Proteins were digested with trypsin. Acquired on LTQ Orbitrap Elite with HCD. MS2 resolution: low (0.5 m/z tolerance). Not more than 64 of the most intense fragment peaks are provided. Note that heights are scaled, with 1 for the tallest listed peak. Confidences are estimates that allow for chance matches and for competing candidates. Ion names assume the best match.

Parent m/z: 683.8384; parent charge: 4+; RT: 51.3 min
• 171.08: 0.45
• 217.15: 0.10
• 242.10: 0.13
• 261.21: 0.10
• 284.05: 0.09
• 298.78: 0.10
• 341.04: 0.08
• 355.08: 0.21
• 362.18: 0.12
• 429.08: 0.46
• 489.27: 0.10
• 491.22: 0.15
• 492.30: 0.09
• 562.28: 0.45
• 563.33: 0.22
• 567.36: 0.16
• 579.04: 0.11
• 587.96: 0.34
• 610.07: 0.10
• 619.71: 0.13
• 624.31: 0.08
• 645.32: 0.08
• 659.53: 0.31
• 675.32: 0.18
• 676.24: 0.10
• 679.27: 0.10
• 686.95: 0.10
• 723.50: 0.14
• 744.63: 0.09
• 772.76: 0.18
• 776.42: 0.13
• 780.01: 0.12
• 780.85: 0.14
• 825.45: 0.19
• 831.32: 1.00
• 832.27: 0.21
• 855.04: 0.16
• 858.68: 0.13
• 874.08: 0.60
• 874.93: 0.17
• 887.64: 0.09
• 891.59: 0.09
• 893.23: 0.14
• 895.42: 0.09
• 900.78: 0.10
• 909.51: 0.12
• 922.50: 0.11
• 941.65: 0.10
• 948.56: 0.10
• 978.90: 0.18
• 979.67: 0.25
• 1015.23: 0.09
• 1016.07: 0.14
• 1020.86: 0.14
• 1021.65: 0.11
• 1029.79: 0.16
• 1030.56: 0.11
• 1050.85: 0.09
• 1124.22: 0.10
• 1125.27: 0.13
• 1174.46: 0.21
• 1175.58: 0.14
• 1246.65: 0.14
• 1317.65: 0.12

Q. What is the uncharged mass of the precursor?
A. 2731.324 Da [(m/z − 1.00728) × 4].

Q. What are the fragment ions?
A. 831.32 y22+++; 874.08 y24+++; 562.28 y5+; 171.08 b2+; 587.96 y11++; 563.33 y5+ isotope; 1174.46 y11+; 675.32 y6+; 978.90 b18++; 855.04 y23+++; 1029.79 b19++; 491.22 y4+; 1175.58 y11+ isotope; 893.23 b16++; 242.10 b3+; 776.42 y7+; 362.18 y3+; 780.01 b14++; 686.95 b19+++; 261.21 y2+; 941.65 y17++; 948.56 y9+; 1124.22 y20++; 676.24 y6+ isotope; 1015.23 y18++; 744.63 b13++

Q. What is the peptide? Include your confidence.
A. LGAPFFAFHDRDIAPEGDTLAETNK
ID confidence: confident

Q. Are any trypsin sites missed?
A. 1, after R11.